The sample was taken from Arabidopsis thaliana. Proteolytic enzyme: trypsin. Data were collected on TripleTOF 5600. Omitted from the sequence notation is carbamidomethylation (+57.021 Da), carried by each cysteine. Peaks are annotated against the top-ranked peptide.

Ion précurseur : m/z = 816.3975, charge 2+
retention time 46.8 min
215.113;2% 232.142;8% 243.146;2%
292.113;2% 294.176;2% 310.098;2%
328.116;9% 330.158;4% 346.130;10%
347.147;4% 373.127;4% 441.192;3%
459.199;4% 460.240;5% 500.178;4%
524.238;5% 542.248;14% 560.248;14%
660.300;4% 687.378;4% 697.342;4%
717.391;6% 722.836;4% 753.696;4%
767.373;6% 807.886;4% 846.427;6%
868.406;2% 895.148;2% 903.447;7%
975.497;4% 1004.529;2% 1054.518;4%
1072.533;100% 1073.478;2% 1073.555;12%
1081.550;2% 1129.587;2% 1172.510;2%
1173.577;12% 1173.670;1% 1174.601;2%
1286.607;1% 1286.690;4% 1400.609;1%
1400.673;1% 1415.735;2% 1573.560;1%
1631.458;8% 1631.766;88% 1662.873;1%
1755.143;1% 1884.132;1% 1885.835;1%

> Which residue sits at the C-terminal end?
Arginine (R)

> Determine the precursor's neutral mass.
Subtract 1.00728 from the m/z and multiply the result by 2: 1630.780 Da.

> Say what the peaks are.
y2 (232.142); y6 (687.378); y9 (975.497); y10 (1072.533); y11 (1173.577); y12 (1286.690); y13 (1415.735); b3 (346.130); b5 (560.248); b13 (1400.673); y2-NH3 (215.113); y10-H2O (1054.518); b3-H2O (328.116); b4-H2O (441.192); b5-H2O (542.248); precursor-NH3 2+ (807.886)

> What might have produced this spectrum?
ESELTPSNSNILDGR, probability 99%

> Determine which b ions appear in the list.
b3, b5 and b13.

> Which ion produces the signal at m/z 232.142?
Peak at m/z 232.142, assigned y2: the last 2 residues (GR), charge 1+.